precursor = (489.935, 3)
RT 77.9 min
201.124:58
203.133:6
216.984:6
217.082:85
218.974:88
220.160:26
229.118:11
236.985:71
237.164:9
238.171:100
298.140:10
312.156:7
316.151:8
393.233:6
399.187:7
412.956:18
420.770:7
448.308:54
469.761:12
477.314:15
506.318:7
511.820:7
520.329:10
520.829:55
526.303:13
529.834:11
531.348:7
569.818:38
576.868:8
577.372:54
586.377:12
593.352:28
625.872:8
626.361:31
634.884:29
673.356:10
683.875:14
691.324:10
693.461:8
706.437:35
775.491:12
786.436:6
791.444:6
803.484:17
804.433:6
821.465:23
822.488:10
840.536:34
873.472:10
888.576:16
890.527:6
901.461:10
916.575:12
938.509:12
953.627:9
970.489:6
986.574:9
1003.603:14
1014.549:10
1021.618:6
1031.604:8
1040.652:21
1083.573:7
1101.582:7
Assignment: TDLSIFR[Label:13C(6)]T[Phospho]PISK[Label:2H(4)] 0.99
Calculated mass: 1466.7779 Da; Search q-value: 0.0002; Source protein: Abnormal spindle-like microcephaly-associated protein (ASPM, Q8IZT6); Protein positions: 640-651; Organism: Homo sapiens
Fragment matches: 201.124 (int(LS)), 217.082 (b2), 220.160 (y2-H2O), 229.118 (int(DL)), 238.171 (y2), 298.140 (int(DLS-H2O)), 312.156 (b3-H2O), 316.151 (int(DLS)), 399.187 (b4-H2O), 420.770 (y7-H3PO4++), 448.308 (y4), 469.761 (y7++), 477.314 (y8-H3PO4++), 520.829 (y9-H3PO4++), 526.303 (y8++), 531.348 (y5-H3PO4), 569.818 (y9++), 577.372 (y10-H3PO4++), 626.361 (y10++), 634.884 (y11-H3PO4++), 683.875 (y11++), 693.461 (y6-H3PO4), 791.444 (y6), 821.465 (b7-H2O), 840.536 (y7-H3PO4), 938.509 (y7), 953.627 (y8-H3PO4), 1040.652 (y9-H3PO4)

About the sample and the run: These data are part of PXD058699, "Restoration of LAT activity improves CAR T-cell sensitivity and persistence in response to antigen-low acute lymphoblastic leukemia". Taxonomy: Homo sapiens. Sample conditions: strain: Jurkat (CD22BBz CAR clone) co-incubated with NALM6; material: cells; time: 15 min co-incubation; extract: phosphopeptides (TiO2 and Fe-NTA enrichment); fraction: high pH fraction 11. Cleavage enzyme: trypsin. For these measurements the instrument was Q Exactive HF-X and fragmentation was done by HCD.